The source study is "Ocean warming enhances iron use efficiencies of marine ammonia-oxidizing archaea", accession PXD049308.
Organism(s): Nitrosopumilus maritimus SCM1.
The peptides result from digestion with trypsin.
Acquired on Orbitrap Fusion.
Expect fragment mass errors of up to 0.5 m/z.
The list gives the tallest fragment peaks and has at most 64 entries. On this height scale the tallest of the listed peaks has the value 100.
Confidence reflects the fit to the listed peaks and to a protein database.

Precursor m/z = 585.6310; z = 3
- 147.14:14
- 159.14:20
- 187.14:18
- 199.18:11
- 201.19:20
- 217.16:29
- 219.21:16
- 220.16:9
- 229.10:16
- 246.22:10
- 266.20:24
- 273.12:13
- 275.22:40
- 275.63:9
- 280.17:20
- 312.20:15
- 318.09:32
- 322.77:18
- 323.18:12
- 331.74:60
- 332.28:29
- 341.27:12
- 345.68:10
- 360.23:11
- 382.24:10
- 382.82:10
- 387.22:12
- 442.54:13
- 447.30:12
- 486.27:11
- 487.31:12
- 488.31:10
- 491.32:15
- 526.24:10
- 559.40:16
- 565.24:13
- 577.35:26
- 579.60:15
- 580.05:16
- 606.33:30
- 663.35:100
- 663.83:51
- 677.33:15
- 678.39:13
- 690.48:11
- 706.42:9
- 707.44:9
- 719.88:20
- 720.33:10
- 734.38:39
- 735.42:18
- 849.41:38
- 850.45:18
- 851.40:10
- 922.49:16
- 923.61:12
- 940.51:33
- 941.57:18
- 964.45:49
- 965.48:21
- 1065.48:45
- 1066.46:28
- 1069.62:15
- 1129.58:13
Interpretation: HKPTILTDDGADMNVK
Est. probability: 99%
Mods: none | Molecular formula: C74H123N21O26S | Monoisotopic mass: 1753.8669 Da | Matched intensity: 34% | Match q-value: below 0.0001 | Protein: Adenosylhomocysteinase (Nmar_0964, A9A2E9) | Location: 116-131 | Species: Nitrosopumilus maritimus | Stretches of unproven order: H1-K2, P3-I5
Fragment ions: 147.14 = y1 | 246.22 = y2 | 360.23 = y3 | 491.32 = y4 | 606.33 = y5 | 677.33 = y6 | 734.38 = y7 | 849.41 = y8 | 964.45 = y9 | 1065.48 = y10 | 266.20 = b2 | 577.35 = b5 | 690.48 = b6 | 345.68 = b6 2+ | 447.30 = b4-NH3 | 559.40 = b5-H2O | 735.42 = y7 isotope | 850.45 = y8 isotope | 965.48 = y9 isotope | 1066.46 = y10 isotope